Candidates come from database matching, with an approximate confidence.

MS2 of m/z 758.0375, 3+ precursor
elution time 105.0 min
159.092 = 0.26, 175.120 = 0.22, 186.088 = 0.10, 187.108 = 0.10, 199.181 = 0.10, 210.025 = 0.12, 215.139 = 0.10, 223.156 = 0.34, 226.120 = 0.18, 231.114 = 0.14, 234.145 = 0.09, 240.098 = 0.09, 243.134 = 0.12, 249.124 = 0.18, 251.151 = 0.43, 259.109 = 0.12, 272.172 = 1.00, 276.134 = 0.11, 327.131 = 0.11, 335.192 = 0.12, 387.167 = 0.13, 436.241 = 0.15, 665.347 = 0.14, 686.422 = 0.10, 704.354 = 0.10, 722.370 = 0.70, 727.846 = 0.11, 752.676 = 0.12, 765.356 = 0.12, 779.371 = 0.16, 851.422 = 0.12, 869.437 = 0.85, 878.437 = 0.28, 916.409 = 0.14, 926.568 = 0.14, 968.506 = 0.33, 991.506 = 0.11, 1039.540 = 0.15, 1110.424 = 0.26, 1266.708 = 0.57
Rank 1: DKNFQWANTGAAVFGTQTTSK (strong)
Modified residues: none | Monoisotopic mass: 2271.0920 Da | Intensity explained: 33% | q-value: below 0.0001 | Species: Mus musculus | Order not fixed by the main ion series: D1-A11, T16-Q17, S20-K21
Interpreted peaks: 234.145 (y2) | 335.192 (y3) | 436.241 (y4) | 665.347 (y6) | 722.370 (y7) | 869.437 (y8) | 968.506 (y9) | 1039.540 (y10) | 704.354 (y7-H2O) | 851.422 (y8-H2O) | 226.120 (b2-H2O)

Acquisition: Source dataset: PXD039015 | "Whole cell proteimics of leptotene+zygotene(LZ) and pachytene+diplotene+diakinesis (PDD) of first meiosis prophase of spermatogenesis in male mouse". The sample under study is from Mus musculus. Proteins were subjected to digestion with trypsin. Instrument: Q Exactive Plus (fragmentation by HCD).